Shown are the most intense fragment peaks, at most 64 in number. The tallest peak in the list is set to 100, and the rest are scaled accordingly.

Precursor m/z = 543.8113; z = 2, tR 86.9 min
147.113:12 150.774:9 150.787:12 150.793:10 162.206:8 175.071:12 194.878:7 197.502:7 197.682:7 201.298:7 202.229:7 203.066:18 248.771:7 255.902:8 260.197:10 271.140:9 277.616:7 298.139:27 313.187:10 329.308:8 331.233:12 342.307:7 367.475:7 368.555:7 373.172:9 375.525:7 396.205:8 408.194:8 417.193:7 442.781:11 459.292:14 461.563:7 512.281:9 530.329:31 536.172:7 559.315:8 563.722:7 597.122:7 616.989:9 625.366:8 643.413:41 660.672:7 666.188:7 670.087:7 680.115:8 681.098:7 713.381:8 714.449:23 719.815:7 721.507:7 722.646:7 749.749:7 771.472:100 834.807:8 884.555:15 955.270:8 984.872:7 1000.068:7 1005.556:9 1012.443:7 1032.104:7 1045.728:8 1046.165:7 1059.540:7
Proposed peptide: DSLGALAQAIK (prob. 99%)
Modified residues: none
Bonds covered: 9 of 10
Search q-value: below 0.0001
Taxon: Chlamydomonas reinhardtii
Neutral mass: 1085.608 Da
Order not shown by the fragments: D1-S2
Ions assigned:
- y8, 771.472
- y6, 643.413
- y5, 530.329
- b3-H2O, 298.139
- y7, 714.449
- b2, 203.066
- y9, 884.555
- y4, 459.292
- y1, 147.113
- y3, 331.233
- a2, 175.071
- y9++, 442.781
- internal-LAQ, 313.187
- y2, 260.197
- b4, 373.172
- internal-AQA, 271.140

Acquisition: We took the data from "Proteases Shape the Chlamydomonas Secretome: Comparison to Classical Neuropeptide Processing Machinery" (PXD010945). Source organism: Chlamydomonas reinhardtii. Sample details: material: soluble secretome of mating gametes; extract: SDS-PAGE gel slice, tryptic digest. The digesting enzyme was trypsin. Tandem mass spectra were obtained on Orbitrap Fusion.